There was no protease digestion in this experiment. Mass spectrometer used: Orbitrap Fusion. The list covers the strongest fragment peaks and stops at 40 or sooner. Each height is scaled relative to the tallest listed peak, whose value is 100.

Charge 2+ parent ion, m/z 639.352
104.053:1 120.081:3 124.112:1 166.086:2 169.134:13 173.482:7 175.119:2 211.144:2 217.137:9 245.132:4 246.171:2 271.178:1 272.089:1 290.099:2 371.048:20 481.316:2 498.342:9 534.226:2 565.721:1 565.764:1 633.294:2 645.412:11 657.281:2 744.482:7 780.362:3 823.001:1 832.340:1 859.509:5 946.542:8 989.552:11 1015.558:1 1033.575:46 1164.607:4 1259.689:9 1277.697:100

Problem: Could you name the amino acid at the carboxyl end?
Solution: R = arginine.

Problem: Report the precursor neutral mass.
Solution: In daltons, 1276.689, from (m/z − 1.00728) × 2.

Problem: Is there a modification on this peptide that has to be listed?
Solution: Negative.

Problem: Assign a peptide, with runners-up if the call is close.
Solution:
- LMSSDVFPLLR	99%

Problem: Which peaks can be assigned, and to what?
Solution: 104.053 (imm(M)), 120.081 (imm(F)), 175.119 (y1), 211.144 (internal-PL), 217.137 (a2), 245.132 (b2), 271.178 (y2-NH3), 272.089 (internal-SSD-H2O), 290.099 (internal-SSD), 481.316 (y4-NH3), 498.342 (y4), 534.226 (b5), 633.294 (b6), 645.412 (y5), 744.482 (y6), 780.362 (b7), 859.509 (y7), 946.542 (y8), 1015.558 (y9-H2O), 1033.575 (y9), 1164.607 (y10), 1277.697 (p)

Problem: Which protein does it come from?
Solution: Transcription factor E2F5 (E2F5, Q15329), residues 306 to 316.

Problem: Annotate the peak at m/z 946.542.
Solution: Ion: y8. m/z: 946.542. Corresponds to the last 8 residues (SDVFPLLR), charge 1+.

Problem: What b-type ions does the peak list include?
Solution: b2, b5, b6 and b7.